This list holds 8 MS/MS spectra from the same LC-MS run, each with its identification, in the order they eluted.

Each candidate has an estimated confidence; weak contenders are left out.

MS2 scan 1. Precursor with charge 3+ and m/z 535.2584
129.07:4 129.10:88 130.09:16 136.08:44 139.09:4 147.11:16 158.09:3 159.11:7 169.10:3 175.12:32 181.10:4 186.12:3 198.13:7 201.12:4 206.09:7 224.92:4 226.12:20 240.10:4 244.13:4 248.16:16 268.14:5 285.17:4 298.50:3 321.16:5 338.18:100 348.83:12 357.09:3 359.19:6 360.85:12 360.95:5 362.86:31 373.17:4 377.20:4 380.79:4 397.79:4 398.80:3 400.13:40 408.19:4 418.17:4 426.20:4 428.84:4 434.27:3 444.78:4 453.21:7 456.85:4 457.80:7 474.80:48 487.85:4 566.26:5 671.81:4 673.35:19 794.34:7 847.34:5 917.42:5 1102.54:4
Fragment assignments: 147.11 [y1 +K], 248.16 [y2 +T], 377.20 [y3 +E], 673.35 [y6 +PQA], 917.42 [y8 +DE], 1102.54 [y10 +GK], 244.13 [b3 +GSV], 373.17 [b4 +E], 129.10 [y1-H2O], 130.09 [y1-NH3], 359.19 [y3-H2O], 671.81 [y12-NH3^2], 226.12 [b3-H2O]
Interpretation: GSVEQGKDEPQAETK with an M+1 precursor
Estimated confidence: confident, 99%
Other possibilities: -
Mods: none; Monoisotopic mass: 1601.7533 Da; Share of listed intensity explained: 30%; Cleavages seen: 8 of 14; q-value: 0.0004; Order taken from the database: G1-V3, G6-K7, D8-E9, P10-A12

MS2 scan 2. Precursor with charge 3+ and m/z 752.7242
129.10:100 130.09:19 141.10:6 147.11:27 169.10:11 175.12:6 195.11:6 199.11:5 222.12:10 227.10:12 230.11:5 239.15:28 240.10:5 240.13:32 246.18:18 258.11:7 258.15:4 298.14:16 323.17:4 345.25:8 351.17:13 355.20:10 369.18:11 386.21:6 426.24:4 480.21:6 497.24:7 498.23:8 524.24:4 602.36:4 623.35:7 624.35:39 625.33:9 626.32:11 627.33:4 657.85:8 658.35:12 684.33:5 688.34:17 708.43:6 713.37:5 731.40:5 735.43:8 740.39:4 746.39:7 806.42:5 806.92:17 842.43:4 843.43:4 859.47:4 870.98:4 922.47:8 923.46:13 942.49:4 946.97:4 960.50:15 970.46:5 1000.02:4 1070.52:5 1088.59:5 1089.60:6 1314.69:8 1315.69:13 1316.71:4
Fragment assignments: 147.11 [y1 +K], 246.18 [y2 +V], 345.25 [y3 +V], 602.36 [y5 +QE], 731.40 [y6 +E], 859.47 [y7 +Q], 960.50 [y8 +T], 1088.59 [y9 +K], 1314.69 [y11 +PE], 657.85 [y11^2], 806.42 [y14^2 +PAE], 386.21 [b3 +QKE], 740.39 [b6 +EKP], 129.10 [y1-H2O], 130.09 [y1-NH3], 842.43 [y7-NH3], 942.49 [y8-H2O], 239.15 [b2-H2O], 240.13 [b2-NH3], 369.18 [b3-NH3], 497.24 [b4-H2O], 498.23 [b4-NH3], 625.33 [b5-H2O], 626.32 [b5-NH3], 922.47 [b8-H2O], 923.46 [b8-NH3], 746.39 [p-NH3^3], 141.10 [internal-PA-CO], 169.10 [internal-PA], 199.11 [internal-EP-CO], 227.10 [internal-EP], 230.11 [internal-TQ], 240.10 [internal-QE-H2O], 258.11 [internal-QE], 258.15 [internal-KE], 298.14 [internal-PAE], 355.20 [internal-EKP], 426.24 [internal-EKPA], 524.24 [internal-PAEPE], 658.35 [y11^2 M+1], 843.43 [y7-NH3 M+1], 1089.60 [y9 M+1], 1315.69 [y11 M+1]
Interpretation: QKEEKPAEPEKTQEQEVVK with an M+2 precursor
Estimated confidence: confident, 99%
Other possibilities: -
Mods: none; Monoisotopic mass: 2253.1489 Da; Share of listed intensity explained: 74%; Cleavages seen: 12 of 18; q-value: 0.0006; Order taken from the database: Q1-E3, E4-K5, A7-E8, P9-E10, Q15-E16

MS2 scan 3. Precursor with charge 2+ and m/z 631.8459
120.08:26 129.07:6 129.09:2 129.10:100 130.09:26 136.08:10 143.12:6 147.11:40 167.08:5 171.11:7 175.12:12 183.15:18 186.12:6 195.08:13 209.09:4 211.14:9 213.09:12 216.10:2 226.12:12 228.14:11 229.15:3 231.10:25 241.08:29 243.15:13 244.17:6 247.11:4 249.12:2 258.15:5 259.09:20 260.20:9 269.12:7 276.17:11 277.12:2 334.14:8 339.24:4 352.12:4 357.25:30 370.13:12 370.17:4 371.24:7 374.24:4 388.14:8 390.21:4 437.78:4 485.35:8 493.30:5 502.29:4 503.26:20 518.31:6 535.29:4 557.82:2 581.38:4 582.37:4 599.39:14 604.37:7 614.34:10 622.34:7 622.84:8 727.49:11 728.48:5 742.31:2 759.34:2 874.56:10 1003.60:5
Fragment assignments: 147.11 [y1 +K], 260.20 [y2 +I], 357.25 [y3 +P], 485.35 [y4 +K], 599.39 [y5 +N], 727.49 [y6 +K], 874.56 [y7 +F], 437.78 [y7^2], 1003.60 [y8 +E], 502.29 [y8^2], 259.09 [b2 +EE], 388.14 [b3 +E], 129.10 [y1-H2O], 130.09 [y1-NH3], 339.24 [y3-H2O], 582.37 [y5-NH3], 493.30 [y8-H2O^2], 557.82 [y9-H2O^2], 241.08 [b2-H2O], 370.13 [b3-H2O], 759.34 [b6-H2O], 231.10 [a2], 622.34 [p-H2O^2], 622.84 [p-NH3^2], 183.15 [internal-PI-CO], 211.14 [internal-PI], 243.15 [internal-KN], 249.12 [internal-EF-CO], 276.17 [internal-FK], 277.12 [internal-EF], 371.24 [internal-KNK], 390.21 [internal-FKN], 518.31 [internal-FKNK], 120.08 [immonium F]
Interpretation: EEEFKNKPIK with an M+1 precursor
Estimated confidence: confident, 99%
Other possibilities: -
Mods: none; Monoisotopic mass: 1260.6714 Da; Share of listed intensity explained: 70%; Cleavages seen: 8 of 9; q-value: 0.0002; Order taken from the database: none

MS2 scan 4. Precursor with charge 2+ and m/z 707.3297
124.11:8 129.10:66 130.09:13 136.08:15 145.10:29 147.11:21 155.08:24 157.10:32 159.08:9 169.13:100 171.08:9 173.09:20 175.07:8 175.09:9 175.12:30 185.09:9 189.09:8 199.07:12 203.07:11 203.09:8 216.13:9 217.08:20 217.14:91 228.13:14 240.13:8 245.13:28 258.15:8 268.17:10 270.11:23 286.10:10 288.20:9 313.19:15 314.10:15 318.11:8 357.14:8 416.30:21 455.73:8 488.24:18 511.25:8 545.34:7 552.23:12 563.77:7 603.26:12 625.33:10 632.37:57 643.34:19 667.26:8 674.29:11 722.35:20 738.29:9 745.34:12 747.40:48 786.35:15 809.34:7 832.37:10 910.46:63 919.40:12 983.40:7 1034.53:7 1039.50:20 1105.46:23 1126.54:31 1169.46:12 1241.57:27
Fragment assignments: 175.12 [y1 +R], 288.20 [y2 +L], 416.30 [y3 +K], 545.34 [y4 +E], 632.37 [y5 +S], 747.40 [y6 +D], 910.46 [y7 +Y], 455.73 [y7^2], 1039.50 [y8 +E], 1126.54 [y9 +S], 563.77 [y9^2], 1241.57 [y10 +D], 173.09 [b2 +AT], 667.26 [b6], 511.25 [y8-H2O^2], 155.08 [b2-H2O], 270.11 [b3-H2O], 357.14 [b4-H2O], 145.10 [a2], 136.08 [immonium Y]
Interpretation: ATDSEYDSEKLR
Estimated confidence: confident, 99%
Other possibilities: -
Mods: none; Monoisotopic mass: 1412.6420 Da; Share of listed intensity explained: 38%; Cleavages seen: 10 of 11; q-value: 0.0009; Order taken from the database: A1-T2

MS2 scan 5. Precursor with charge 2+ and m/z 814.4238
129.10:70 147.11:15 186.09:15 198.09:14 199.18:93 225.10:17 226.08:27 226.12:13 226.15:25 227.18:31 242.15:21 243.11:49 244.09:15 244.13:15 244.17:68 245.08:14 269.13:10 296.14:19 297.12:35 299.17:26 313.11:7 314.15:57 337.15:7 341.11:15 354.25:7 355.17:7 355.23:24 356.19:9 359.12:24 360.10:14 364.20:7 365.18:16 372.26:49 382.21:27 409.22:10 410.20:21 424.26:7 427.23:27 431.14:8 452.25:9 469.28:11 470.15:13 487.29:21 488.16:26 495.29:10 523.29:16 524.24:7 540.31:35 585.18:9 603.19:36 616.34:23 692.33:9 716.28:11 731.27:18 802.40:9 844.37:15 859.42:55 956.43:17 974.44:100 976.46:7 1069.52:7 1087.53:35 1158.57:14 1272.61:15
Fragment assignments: 147.11 [y1 +K], 244.17 [y2 +P], 372.26 [y3 +K], 487.29 [y4 +D], 616.34 [y5 +E], 802.40 [y7 +AD], 859.42 [y8 +G], 974.44 [y9 +N(deam)], 1087.53 [y10 +I], 1158.57 [y11 +A], 1272.61 [y12 +N], 227.18 [b2 +LI], 355.23 [b3 +Q], 469.28 [b4 +N], 540.31 [b5 +A], 129.10 [y1-H2O], 226.15 [y2-H2O], 354.25 [y3-H2O], 956.43 [y9-H2O], 1069.52 [y10-H2O], 452.25 [b4-NH3], 523.29 [b5-NH3], 199.18 [a2], 186.09 [internal-NA], 242.15 [internal-IQ], 243.11 [internal-QN], 244.09 [internal-N(deam)GA], 244.13 [internal-DK], 245.08 [internal-DE], 299.17 [internal-NAI], 314.15 [internal-QNA], 356.19 [internal-IQN], 359.12 [internal-N(deam)GAD], 360.10 [internal-DED], 427.23 [internal-IQNA], 431.14 [internal-ADED]
Interpretation: LIQNAIN(deam)GADEDKPK with an M+1 precursor
Estimated confidence: fairly confident, 90%
Other possibilities: -
Mods: deamidation on N7; Monoisotopic mass: 1625.8261 Da; Share of listed intensity explained: 71%; Cleavages seen: 12 of 14; Order taken from the database: A9-D10

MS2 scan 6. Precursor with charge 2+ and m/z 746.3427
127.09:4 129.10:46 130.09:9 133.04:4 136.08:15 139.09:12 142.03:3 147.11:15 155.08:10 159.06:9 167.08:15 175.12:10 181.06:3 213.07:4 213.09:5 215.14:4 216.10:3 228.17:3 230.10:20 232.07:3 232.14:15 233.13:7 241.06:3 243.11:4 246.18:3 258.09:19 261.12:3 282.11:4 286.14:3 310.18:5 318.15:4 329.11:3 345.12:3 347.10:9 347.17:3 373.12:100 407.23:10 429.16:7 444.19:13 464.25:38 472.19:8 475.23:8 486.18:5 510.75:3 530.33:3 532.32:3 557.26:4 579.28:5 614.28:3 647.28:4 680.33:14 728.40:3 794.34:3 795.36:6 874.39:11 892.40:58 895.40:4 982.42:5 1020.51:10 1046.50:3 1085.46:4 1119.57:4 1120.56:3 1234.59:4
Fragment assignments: 147.11 [y1 +K], 310.18 [y2 +Y], 407.23 [y3 +P], 464.25 [y4 +G], 579.28 [y5 +D], 680.33 [y6 +T], 795.36 [y7 +D], 892.40 [y8 +P], 1020.51 [y9 +K], 510.75 [y9^2], 1119.57 [y10 +V], 1234.59 [y11 +D], 258.09 [b2 +(+26)-C(cam)A], 373.12 [b3 +D], 472.19 [b4 +V], 1085.46 [b10], 129.10 [y1-H2O], 130.09 [y1-NH3], 874.39 [y8-H2O], 895.40 [b8-H2O], 159.06 [a1], 230.10 [a2], 345.12 [a3], 444.19 [a4], 127.09 [internal-GP-CO], 155.08 [internal-GP], 213.09 [internal-PD], 228.17 [internal-VK], 233.13 [internal-PY-CO], 261.12 [internal-PY], 286.14 [internal-ADV], 318.15 [internal-GPY], 429.16 [internal-PDTD], 486.18 [internal-PDTDG], 133.04 [immonium C(cam)], 136.08 [immonium Y]
Interpretation: (+26)-C(cam)ADVKPDTDGPYK
Estimated confidence: fairly confident, 90%
Other possibilities: -
Mods: an acetaldehyde adduct on the N-terminus and carbamidomethylation on C1; Monoisotopic mass: 1490.6711 Da; Share of listed intensity explained: 78%; Cleavages seen: 11 of 12; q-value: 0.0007; Order taken from the database: C1-A2

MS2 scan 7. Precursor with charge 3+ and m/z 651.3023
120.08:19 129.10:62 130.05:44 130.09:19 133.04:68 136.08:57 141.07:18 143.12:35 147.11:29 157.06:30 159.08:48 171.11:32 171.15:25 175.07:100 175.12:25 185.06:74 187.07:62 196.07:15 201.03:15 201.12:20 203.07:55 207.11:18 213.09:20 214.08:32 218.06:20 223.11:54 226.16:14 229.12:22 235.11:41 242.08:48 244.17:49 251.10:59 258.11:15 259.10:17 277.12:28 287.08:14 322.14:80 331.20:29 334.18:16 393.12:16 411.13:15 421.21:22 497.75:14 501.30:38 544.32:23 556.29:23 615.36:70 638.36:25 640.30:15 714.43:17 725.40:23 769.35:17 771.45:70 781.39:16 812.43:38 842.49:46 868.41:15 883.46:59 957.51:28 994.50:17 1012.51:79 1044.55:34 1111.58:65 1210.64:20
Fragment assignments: 147.11 [y1 +K], 244.17 [y2 +P], 331.20 [y3 +S], 501.30 [y5 +GL], 638.36 [y6 +H], 725.40 [y7 +S], 812.43 [y8 +S], 883.46 [y9 +A], 1012.51 [y10 +E], 1111.58 [y11 +V], 556.29 [y11^2], 1210.64 [y12 +V], 203.07 [b2 +DS], 129.10 [y1-H2O], 130.09 [y1-NH3], 226.16 [y2-H2O], 994.50 [y10-H2O], 497.75 [y10-H2O^2], 185.06 [b2-H2O], 242.08 [b3-H2O], 175.07 [a2], 322.14 [internal-SYA], 334.18 [internal-YAV], 393.12 [internal-C(cam)SY-H2O], 411.13 [internal-C(cam)SY], 421.21 [internal-SYAV], 133.04 [immonium C(cam)], 136.08 [immonium Y]
Interpretation: DSGC(cam)SYAVVEASSHGLSPK with an M+1 precursor
Estimated confidence: confident, 99%
Other possibilities: -
Mods: carbamidomethylation on C4; Monoisotopic mass: 1949.8789 Da; Share of listed intensity explained: 52%; Cleavages seen: 12 of 18; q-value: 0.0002; Order taken from the database: D1-S2, G3-A7, G15-L16

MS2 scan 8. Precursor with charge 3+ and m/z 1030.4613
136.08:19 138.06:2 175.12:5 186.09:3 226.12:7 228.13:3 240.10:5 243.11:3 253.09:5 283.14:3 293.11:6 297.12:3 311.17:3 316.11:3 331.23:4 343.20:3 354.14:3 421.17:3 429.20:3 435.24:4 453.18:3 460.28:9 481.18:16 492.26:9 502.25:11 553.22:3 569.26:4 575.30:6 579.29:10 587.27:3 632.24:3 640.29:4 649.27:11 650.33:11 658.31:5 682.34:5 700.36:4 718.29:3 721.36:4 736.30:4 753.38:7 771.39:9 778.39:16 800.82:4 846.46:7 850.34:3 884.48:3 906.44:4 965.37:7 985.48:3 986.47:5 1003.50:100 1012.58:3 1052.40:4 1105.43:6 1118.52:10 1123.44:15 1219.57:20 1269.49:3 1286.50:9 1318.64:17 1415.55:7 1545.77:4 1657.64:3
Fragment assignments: 175.12 [y1 +R], 435.24 [y3 +PY], 492.26 [y4 +G], 579.29 [y5 +S], 721.36 [y7 +AA], 778.39 [y8 +G], 906.44 [y9 +Q], 1003.50 [y10 +P], 502.25 [y10^2], 1118.52 [y11 +D], 1219.57 [y12 +T], 1318.64 [y13 +V], 1545.77 [y16 +GGI], 253.09 [b2 +HD], 481.18 [b4 +NN], 649.27 [b6 +PA], 736.30 [b7 +S], 850.34 [b8 +N], 965.37 [b9 +D], 1052.40 [b10 +S], 1123.44 [b11 +A], 1286.50 [b12 +Y], 1415.55 [b13 +E], 800.82 [b15^2 +QG], 1657.64 [b16 +G], 985.48 [y10-H2O], 986.47 [y10-NH3], 632.24 [b6-NH3], 718.29 [b7-H2O], 1105.43 [b11-H2O], 553.22 [b11-H2O^2], 1269.49 [b12-NH3], 453.18 [a4], 186.09 [internal-QG], 226.12 [internal-PQ], 228.13 [internal-GGI], 243.11 [internal-QGG], 283.14 [internal-NPA], 293.11 [internal-YE], 421.17 [internal-YEQ], 136.08 [immonium Y]
Interpretation: HDNNPASNDSAYEQGGIVTDPQGAASGPYR with an M+1 precursor
Estimated confidence: confident, 99%
Other possibilities: -
Mods: none; Monoisotopic mass: 3087.3554 Da; Share of listed intensity explained: 78%; Cleavages seen: 24 of 29; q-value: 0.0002; Order taken from the database: H1-D2, P5-A6, P28-Y29

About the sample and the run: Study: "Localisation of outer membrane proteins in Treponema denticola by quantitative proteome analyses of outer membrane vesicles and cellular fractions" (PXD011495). The sample material stems from Treponema denticola ATCC 35405. SDS-PAGE for 6 min, in-gel trypsin digestion, Orbitrap (Q Exactive) LC-MS/MS, label-free quantification with MaxQuant. Recorded for this sample: strain: ATCC 35405. Cleaved with trypsin. Fragment spectra were generated by HCD and measured on Q Exactive.